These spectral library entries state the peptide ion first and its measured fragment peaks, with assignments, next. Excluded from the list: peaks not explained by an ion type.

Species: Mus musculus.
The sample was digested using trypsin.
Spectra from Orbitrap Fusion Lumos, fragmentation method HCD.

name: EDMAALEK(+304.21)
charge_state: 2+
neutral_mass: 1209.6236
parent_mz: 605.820
moz: [102.055,104.053,157.133,185.128,203.085,217.082,227.066,243.134,245.077,247.075,274.122,305.215,318.112,358.107,376.117,389.149,429.144,447.155,451.320,500.181,518.193,562.353,580.363,693.447,764.485,835.522]
I: [73,123,45,45,103,47,153,59,530,83,116,110,136,396,222,85,237,93,735,60,83,150,999,682,570,202]
label: ["a1","imm. M","int(AL-CO)","int(AL)","int(MA)","a2","b2-H2O","int(LE)","b2","int(DM)","int(MAA)","intact tag","int(DMA)","b3-H2O","b3","int(DMAA)","b4-H2O","b4","y1","b5-H2O","b5","y2-H2O","y2","y3","y4","y5"]
Confidence: 0.99

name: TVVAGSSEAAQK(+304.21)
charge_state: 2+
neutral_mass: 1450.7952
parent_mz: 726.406
moz: [171.113,173.128,201.123,228.134,288.119,300.192,305.214,428.252,451.320,497.276,561.366,562.351,579.378,650.415,704.425,721.454,850.497,937.529,1024.562,1081.579,1152.622]
I: [139,700,965,81,83,379,103,74,874,72,74,305,648,999,80,660,268,347,143,343,207]
label: ["int(VA)","a2","b2","int(VAG)","int(SEA)","b3","intact tag","b5","y1","b6-H2O","y2-H2O","y2-NH3","y2","y3","y4-NH3","y4","y5","y6","y7","y8","y9"]
Confidence: 0.99

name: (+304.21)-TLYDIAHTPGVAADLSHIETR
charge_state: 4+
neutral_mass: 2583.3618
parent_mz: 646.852
moz: [110.071,136.076,155.082,175.119,209.103,239.114,254.150,258.109,276.167,305.215,310.151,325.188,328.180,371.696,405.210,406.262,428.238,511.251,518.294,519.347,556.789,559.813,610.337,642.344,642.596,655.353,682.412,683.361,687.375,727.902,733.881,736.910,742.386,772.427,772.926,793.402,797.438,855.471,856.459,865.461,865.961,910.522,970.497,981.560,1041.533,1112.571,1219.667,1268.664,1365.711]
I: [953,130,235,156,95,215,211,74,451,78,88,111,245,184,233,137,104,180,424,212,81,222,368,86,132,318,77,410,145,73,66,150,505,86,102,92,999,247,273,190,246,371,244,754,287,369,67,100,177]
label: ["imm. H","imm. Y","int(PG)","y1","int(AH)","int(HT)","int(PGV)","int(AAD)","y2","intact tag","int(AHT)","int(PGVA)","y5++","y6++","y3","b1","y7++","int(PGVAAD)","y4","b2","y10++","b7++","b8++","precursor-H2O++++","precursor-NH3++++","y5","b3","y13++","b10++","b11-H2O++","y14++","b11++","y6","b12++","b12++ iso1","y15-H2O++","b4","y7","b14-H2O++","b14++","b14++ iso1","b5","y8","b6","y9","y10","b8","y12","y13"]
Confidence: 0.99

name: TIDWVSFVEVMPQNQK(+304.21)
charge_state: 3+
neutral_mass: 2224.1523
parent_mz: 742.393
moz: [101.071,104.053,120.081,159.092,187.144,198.123,201.123,215.139,226.119,229.118,235.108,243.109,247.144,258.160,274.118,286.155,302.113,305.214,316.167,328.186,330.166,334.177,340.161,376.187,401.182,451.258,451.320,459.770,463.218,468.219,488.251,516.246,525.290,562.351,579.378,597.304,615.315,676.394,693.422,804.455,821.484,831.404,901.508,918.533,1049.576]
I: [71,147,129,247,741,147,98,227,663,281,155,82,60,66,215,75,373,167,94,99,510,141,185,92,134,408,933,942,196,110,101,140,131,150,387,71,88,150,941,221,156,60,217,999,138]
label: ["imm. Q","imm. M","imm. F","imm. W","a2","int(PQ-CO)","int(ID-CO)","b2","int(PQ)","int(ID)","int(SF)","int(QN)","int(FV)","int(WV-CO)","int(DW-CO)","int(WV)","int(DW)","intact tag","int(VSF-H2O)","int(VEV)","b3","int(VSF)","int(PQN)","int(FVE)","int(DWV)","y5-NH3++","y1","y5++","int(SFVE)","int(PQNQ)","a4","b4","y6++","y2-NH3","y2","b5-H2O","b5","y3-NH3","y3","y4-NH3","y4","b7-H2O","y5-NH3","y5","y6"]
Confidence: 0.99